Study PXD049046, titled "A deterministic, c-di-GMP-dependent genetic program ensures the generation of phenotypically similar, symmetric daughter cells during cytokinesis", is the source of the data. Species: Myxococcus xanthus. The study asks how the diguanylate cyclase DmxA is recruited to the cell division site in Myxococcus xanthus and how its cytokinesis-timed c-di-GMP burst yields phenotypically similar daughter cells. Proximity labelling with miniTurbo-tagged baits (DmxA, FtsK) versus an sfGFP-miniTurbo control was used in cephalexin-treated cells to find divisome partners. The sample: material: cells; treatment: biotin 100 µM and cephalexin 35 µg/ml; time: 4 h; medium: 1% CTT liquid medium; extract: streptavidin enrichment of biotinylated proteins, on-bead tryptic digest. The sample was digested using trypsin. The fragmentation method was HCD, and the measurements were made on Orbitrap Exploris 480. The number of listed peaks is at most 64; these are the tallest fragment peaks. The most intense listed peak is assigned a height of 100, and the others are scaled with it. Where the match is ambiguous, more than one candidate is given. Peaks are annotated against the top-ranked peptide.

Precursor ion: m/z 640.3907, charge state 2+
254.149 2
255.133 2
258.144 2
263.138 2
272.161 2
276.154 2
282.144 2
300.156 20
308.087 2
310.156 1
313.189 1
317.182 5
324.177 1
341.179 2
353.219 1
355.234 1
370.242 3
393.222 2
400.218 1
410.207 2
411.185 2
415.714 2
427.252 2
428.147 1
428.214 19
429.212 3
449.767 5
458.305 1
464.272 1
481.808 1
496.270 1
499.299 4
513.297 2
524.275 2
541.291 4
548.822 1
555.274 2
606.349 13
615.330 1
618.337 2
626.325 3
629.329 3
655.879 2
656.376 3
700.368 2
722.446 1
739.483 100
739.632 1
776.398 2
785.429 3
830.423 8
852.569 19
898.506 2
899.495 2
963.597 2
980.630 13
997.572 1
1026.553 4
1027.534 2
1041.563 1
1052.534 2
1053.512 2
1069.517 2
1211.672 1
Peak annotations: y4 458.305; y7 739.483; y7++ 370.242; y8 852.569; y9 980.630; b3 300.156; b4 428.214; b5 541.291; y7-NH3 722.446; y9-NH3 963.597; b3-H2O 282.144; b4-H2O 410.207; b4-NH3 411.185; b5-NH3 524.275; a3 272.161; a4 400.218; int ALQ 313.189; int PALA 353.219; int LQI 355.234
Possible peptides:
1. DALQIPALAIVR [90%]
Modifications: none; Calculated monoisotopic mass: 1278.7660 Da; Precursor error: +0.7 ppm; Explained intensity: 64%; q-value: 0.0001; Order taken from the database: D1-L3, P6-L8, A9-R12